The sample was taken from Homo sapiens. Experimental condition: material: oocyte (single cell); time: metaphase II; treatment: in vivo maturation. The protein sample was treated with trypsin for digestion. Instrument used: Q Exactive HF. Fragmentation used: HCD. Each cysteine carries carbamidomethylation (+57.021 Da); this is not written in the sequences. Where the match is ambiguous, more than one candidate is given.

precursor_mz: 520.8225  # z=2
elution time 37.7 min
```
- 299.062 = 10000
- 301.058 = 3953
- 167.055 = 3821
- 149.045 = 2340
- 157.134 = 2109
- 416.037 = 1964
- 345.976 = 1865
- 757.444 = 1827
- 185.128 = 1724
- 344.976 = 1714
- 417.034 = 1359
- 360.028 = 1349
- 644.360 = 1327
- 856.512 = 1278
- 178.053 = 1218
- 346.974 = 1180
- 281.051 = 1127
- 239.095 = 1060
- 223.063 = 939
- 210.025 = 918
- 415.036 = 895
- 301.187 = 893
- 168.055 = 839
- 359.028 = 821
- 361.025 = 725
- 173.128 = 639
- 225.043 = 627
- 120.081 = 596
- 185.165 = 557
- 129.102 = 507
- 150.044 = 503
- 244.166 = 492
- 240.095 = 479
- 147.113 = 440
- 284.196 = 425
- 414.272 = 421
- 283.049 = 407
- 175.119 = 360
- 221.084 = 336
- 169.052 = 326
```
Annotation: 129.10 = y1-H2O, 147.11 = y1, 157.13 = a2, 185.13 = b2, 244.17 = y2, 284.20 = b3, 301.19 = y3, 414.27 = y4, 644.36 = y6, 757.44 = y7, 856.51 = y8
Rank 1: ALVLTEIGPK
Confidence in the match: 0.99
Next best: n/a
Formula: C48H85N11O14 | Calculated mass: 1039.6277 Da | Precursor error: +2.6 ppm | Share of listed intensity explained: 21% | Backbone bonds with an ion: 7 of 9 | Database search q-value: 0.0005 | Organism: Homo sapiens | Neutral mass: 1039.630 Da | Stretches of unproven order: A1-L2, T5-E6